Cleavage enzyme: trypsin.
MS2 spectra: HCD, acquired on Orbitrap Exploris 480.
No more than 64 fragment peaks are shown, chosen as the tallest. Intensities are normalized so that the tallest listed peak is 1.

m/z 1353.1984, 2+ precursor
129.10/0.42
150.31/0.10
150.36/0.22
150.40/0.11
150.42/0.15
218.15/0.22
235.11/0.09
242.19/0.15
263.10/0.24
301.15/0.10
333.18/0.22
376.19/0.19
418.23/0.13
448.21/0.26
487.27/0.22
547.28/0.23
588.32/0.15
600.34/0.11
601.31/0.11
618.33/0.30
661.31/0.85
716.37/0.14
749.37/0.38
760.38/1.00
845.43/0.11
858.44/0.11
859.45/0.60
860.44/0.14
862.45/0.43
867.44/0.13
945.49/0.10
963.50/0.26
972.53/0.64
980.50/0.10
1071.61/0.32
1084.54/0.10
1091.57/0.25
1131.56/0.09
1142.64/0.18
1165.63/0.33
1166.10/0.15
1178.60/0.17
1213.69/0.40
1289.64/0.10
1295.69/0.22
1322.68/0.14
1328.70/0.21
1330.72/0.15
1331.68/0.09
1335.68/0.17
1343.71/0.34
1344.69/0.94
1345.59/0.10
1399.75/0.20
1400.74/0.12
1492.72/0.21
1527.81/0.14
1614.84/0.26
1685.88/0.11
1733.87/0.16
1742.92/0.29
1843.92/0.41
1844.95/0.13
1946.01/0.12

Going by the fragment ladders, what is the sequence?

Taking the precursor at m/z 1353.1984 with its charge of 2+, we get a neutral mass of 2704.382 Da.

The y series goes from the C-terminus, and its starting value is water plus a proton (19.018):
y2 218.15: +199.13 = possibly A + K (order not shown)
y3 333.18: +115.03 = D
y4 448.21: +115.03 = D
y5 547.28: +99.07 = V
y6 661.31: +114.03 = N
y7 760.38: +99.07 = V
y8 859.45: +99.07 = V
y9 972.53: +113.08 = L/I
y10 1071.61: +99.08 = V
y11 1142.64: +71.03 = A
y12 1213.69: +71.05 = A
y13 1328.70: +115.01 = D
y14 1399.75: +71.05 = A
y15 1527.81: +128.06 = Q
y16 1614.84: +87.03 = S
y17 1685.88: +71.04 = A
y18 1742.92: +57.04 = G
Remaining mass between the last y ion and MH+: 962.47 = a gap (residues unknown)

Take a proton (1.007) as the start and read the b series from the N-terminus:
b2 263.10: +262.09 = possibly D + F, or M + M (order not shown)
b3 376.19: +113.09 = L/I
b5 618.33: +242.14 = possibly E + L/I, or K + N (order not shown)
b6 749.37: +131.04 = M
b7 862.45: +113.08 = L/I
b8 963.50: +101.05 = T
b ion 1091.57: +128.07 = possibly Q, or A + G (order not shown)
b ion 1178.60: +87.03 = S
b ion 1492.72: +314.12 = possibly Q + W (order not shown)
b ion 1733.87: +241.15 = possibly L/I + Q (order not shown)
b ion 1946.01: +212.14 = possibly L/I + V (order not shown)

From these steps alone: <262.09>L<242.14>MLTGASQADAAVLVVNVDD<199.13>. L stands for leucine or isoleucine, which have the same mass.

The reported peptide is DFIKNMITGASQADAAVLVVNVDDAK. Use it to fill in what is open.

- DF: calculated 262.095, observed 262.09
- KN: calculated 242.138, observed 242.14
- AK: calculated 199.132, observed 199.13
Calculated mass 2704.374 Da; observed 2704.382 Da.

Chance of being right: 0.99
What each peak is: 218.15 is y2, 333.18 is y3, 448.21 is y4, 547.28 is y5, 661.31 is y6, 760.38 is y7, 859.45 is y8, 972.53 is y9, 1071.61 is y10, 1142.64 is y11, 1213.69 is y12, 1328.70 is y13, 1399.75 is y14, 1527.81 is y15, 1614.84 is y16, 1685.88 is y17, 1742.92 is y18, 1843.92 is y19, 1165.63 is y23^2+, 1295.69 is y25^2+, 263.10 is b2, 376.19 is b3, 618.33 is b5, 749.37 is b6, 862.45 is b7, 963.50 is b8, 1091.57 is b10, 1178.60 is b11, 1492.72 is b14, 1733.87 is b17, 867.44 is b17^2+, 1946.01 is b19, 129.10 is y1-H2O, 601.31 is b5-NH3, 845.43 is b7-NH3, 945.49 is b8-H2O, 1289.64 is b12-NH3, 858.44 is b17-H2O^2+, 235.11 is a2, 1344.69 is prec-NH3^2+, 242.19 is int(IK), 487.27 is int(IKNM)